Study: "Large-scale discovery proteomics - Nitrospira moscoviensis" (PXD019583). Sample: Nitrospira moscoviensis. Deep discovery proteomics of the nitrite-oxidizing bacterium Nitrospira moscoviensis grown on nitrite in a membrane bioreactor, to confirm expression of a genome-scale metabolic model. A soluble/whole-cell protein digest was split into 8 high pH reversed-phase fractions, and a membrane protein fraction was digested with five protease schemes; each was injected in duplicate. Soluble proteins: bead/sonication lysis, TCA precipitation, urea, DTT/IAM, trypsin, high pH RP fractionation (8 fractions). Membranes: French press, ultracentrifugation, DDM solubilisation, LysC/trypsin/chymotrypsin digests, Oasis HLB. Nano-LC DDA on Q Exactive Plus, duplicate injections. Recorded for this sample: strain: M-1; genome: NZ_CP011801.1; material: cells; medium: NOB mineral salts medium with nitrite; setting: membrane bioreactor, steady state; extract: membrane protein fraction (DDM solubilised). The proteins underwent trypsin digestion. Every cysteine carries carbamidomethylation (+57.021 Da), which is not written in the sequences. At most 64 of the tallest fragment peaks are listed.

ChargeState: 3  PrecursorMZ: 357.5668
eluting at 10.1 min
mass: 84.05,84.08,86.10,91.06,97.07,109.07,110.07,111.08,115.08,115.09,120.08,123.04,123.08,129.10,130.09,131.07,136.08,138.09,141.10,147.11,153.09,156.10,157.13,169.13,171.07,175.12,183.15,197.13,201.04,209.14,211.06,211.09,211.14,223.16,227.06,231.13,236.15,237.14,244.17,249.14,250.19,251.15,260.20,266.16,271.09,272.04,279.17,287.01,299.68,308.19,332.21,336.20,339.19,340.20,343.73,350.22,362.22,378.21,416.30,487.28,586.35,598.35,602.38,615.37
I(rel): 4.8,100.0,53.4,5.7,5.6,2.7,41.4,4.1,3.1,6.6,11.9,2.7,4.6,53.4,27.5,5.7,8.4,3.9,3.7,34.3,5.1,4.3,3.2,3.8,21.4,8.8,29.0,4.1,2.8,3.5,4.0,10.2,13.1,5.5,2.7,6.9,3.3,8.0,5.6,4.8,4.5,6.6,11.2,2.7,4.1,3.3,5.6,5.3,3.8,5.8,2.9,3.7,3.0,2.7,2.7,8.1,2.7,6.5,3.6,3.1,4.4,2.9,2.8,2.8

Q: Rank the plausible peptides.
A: KHLVHVPLK (high, 95%)

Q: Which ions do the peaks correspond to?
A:
y1 147.11
y2 260.20
b2 266.16
b5 615.37
b5(2+) 308.19
y1-18 129.10
y1-17 130.09
b2-17 249.14
b3-17 362.22
b5-17 598.35
b5-17(2+) 299.68
internal VHV 336.20
internal HLV 350.22
internal HLVH 487.28
imm. K-17 84.08
imm. L/I 86.10
imm. H 110.07

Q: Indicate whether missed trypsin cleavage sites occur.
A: 1: after K1.

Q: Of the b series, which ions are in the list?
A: b2 and b5.